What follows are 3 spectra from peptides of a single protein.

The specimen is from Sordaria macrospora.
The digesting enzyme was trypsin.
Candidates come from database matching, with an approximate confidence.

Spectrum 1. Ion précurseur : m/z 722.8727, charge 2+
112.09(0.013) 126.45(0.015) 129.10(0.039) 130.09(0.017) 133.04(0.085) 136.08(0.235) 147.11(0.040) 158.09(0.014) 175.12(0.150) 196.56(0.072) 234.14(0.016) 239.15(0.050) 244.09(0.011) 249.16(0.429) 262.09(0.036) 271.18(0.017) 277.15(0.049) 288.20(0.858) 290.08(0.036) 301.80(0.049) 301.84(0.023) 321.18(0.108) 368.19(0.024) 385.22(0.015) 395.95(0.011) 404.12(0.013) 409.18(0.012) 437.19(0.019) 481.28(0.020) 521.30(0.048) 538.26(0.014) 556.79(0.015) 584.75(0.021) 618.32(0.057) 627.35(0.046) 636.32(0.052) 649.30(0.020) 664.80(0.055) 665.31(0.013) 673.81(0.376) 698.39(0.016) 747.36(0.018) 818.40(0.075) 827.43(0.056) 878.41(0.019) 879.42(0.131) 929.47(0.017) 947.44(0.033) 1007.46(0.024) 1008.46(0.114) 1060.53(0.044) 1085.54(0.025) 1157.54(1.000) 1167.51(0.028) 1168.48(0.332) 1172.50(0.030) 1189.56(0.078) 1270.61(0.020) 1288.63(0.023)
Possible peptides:
  VRELEAENTDLR (confidence 0.99)
Peaks accounted for: {"y1": 175.12, "y2": 288.20, "y5": 618.32, "y6": 747.36, "y7": 818.40, "y8": 947.44, "y9": 1060.53, "y10": 1189.56, "b3": 385.22, "b5": 627.35, "b6": 698.39, "b7": 827.43, "b10": 1157.54, "b11": 1270.61, "y1-NH3": 158.09, "y2-NH3": 271.18, "b2-NH3": 239.15, "b3-NH3": 368.19, "b4-NH3": 481.28, "internal EN": 244.09, "R-NH3 immonium": 112.09}
Likely co-fragmented peptide: YIC(+57.02)ENQDSISSK [z=2] - y1 147.11, y2 234.14, b2 277.15, y3 321.18, b3 437.19, y5 521.30, y6 636.32, y9 1007.46

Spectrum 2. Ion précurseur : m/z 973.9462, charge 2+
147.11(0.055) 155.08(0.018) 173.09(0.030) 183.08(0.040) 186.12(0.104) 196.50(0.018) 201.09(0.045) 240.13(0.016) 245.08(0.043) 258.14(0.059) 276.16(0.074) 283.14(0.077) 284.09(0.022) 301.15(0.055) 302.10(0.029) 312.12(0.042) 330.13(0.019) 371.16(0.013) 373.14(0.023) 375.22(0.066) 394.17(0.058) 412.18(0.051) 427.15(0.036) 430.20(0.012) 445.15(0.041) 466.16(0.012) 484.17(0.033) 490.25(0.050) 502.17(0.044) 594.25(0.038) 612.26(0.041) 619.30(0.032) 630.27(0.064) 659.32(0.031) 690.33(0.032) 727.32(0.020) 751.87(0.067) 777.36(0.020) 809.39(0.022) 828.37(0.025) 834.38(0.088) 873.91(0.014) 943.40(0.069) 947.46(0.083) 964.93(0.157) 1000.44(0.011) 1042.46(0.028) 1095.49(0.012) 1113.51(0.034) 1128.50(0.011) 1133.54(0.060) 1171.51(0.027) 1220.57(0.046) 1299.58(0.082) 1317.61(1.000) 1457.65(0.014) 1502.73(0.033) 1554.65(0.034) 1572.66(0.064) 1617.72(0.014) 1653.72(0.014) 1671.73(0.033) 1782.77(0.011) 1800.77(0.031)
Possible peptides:
  EAEDGKPSGELGSAEDVEK (confidence 0.99)
Peaks accounted for: {"y2": 276.16, "y3": 375.22, "y4": 490.25, "y5": 619.30, "y6": 690.33, "y7": 777.36, "y8": 834.38, "y9": 947.46, "y11": 1133.54, "y12": 1220.57, "y13": 1317.61, "y13++": 659.32, "y15": 1502.73, "y15++": 751.87, "y16++": 809.39, "y17++": 873.91, "b2": 201.09, "b3": 330.13, "b4": 445.15, "b5": 502.17, "b6": 630.27, "b7": 727.32, "b10": 1000.44, "b11": 1113.51, "b15": 1457.65, "b16": 1572.66, "b17": 1671.73, "b18": 1800.77, "y2-H2O": 258.14, "y13-H2O": 1299.58, "b2-H2O": 183.08, "b3-H2O": 312.12, "b4-H2O": 427.15, "b5-H2O": 484.17, "b6-H2O": 612.26, "b11-H2O": 1095.49, "b16-H2O": 1554.65, "b17-H2O": 1653.72, "b18-H2O": 1782.77, "a2": 173.09, "parent-H2O++": 964.93, "internal GK": 186.12, "internal ED": 245.08, "internal EDG-H2O": 284.09, "internal DGK": 301.15, "internal EDG": 302.10, "internal PSGE": 371.16, "internal AEDG": 373.14}

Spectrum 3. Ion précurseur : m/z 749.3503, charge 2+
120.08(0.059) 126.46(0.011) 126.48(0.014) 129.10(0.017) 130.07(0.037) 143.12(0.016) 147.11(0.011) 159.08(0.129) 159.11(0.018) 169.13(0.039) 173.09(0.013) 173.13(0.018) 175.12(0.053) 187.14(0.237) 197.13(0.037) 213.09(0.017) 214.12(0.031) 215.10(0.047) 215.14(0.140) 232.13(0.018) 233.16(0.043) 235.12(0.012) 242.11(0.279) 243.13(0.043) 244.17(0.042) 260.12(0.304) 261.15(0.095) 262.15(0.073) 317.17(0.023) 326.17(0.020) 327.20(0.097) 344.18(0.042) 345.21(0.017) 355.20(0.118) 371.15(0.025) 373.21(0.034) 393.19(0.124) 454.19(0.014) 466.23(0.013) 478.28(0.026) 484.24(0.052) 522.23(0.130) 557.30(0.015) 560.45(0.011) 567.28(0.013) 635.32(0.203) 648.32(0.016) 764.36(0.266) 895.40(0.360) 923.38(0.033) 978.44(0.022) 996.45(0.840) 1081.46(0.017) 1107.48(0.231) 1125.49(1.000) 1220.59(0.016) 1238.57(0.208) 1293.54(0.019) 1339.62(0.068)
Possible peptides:
  SATIETMELEMSR (confidence 0.99)
Peaks accounted for: {"y1": 175.12, "y2": 262.15, "y3": 393.19, "y4": 522.23, "y5": 635.32, "y6": 764.36, "y7": 895.40, "y8": 996.45, "y9": 1125.49, "y10": 1238.57, "y11": 1339.62, "b2": 159.08, "b3": 260.12, "b4": 373.21, "y8-H2O": 978.44, "y9-H2O": 1107.48, "b3-H2O": 242.11, "b4-H2O": 355.20, "b5-H2O": 484.24, "a3": 232.13, "a4": 345.21, "internal AT": 173.09, "internal TI-CO": 187.14, "internal TI-H2O": 197.13, "internal TI": 215.14, "internal IE": 243.13, "internal TIE-H2O": 326.17, "internal TIE": 344.18}

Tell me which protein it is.
M protein repeat protein (SMACR_04017, A0A8S8ZKF5).

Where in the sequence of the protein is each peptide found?
EAEDGKPSGELGSAEDVEK (197-215), SATIETMELEMSR (282-294), VRELEAENTDLR (465-476).

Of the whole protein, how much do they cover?
Coverage by residue: 44 of 609 (7%).